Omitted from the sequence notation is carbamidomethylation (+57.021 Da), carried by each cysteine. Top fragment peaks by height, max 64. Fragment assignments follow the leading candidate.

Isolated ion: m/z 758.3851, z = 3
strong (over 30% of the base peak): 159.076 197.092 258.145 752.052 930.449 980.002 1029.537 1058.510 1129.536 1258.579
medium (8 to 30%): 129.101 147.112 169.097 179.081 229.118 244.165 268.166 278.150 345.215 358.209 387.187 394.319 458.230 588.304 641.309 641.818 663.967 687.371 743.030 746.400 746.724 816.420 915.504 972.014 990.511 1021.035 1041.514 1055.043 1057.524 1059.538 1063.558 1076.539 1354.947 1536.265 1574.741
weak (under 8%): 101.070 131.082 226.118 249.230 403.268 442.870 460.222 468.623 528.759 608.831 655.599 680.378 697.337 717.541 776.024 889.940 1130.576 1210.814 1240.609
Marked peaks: 147.112 = y1+, 244.165 = y2+, 358.209 = y3+, 588.304 = y5+, 687.371 = y6+, 816.420 = y7+, 930.449 = y8+, 1058.510 = y9+, 1129.536 = y10+, 1258.579 = y11+, 258.145 = b2+, 129.101 = y1-H2O+, 387.187 = int(SAVE), 101.070 = imm(Q)
Rank 1: [+42.0106]-KSTDRKSAVEAQNEVTENPK (likely, 80%); alternatively K[+42.0106]STDRKSAVEAQNEVTENPK (long shot, 20%)
Localization is not certain.

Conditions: The sample comes from Homo sapiens. Dissociation method: HCD.